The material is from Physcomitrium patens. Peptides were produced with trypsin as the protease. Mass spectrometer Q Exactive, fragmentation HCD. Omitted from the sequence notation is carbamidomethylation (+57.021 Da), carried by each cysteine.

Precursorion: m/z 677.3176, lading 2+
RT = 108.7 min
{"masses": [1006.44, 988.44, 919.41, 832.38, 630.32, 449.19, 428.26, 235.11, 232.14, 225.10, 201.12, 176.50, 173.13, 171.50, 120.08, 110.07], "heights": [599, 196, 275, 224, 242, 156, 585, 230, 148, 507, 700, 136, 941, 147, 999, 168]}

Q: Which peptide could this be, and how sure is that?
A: SLFSSSDSDPVGR - 0.99

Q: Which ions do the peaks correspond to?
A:
* 120.08 = immonium F
* 173.13 = a(2)
* 201.12 = b(2)
* 1006.44 = y(10)
* 428.26 = y(4)
* 919.41 = y(9)
* 630.32 = y(6)
* 235.11 = internal FS
* 832.38 = y(8)
* 988.44 = y(10)-H2O
* 232.14 = y(2)

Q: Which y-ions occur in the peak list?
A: y2, y4, y6, y8, y9 and y10.

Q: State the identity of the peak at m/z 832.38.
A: m/z 832.38 is identified as y(8), representing the last 8 residues (SDSDPVGR), charge 1+.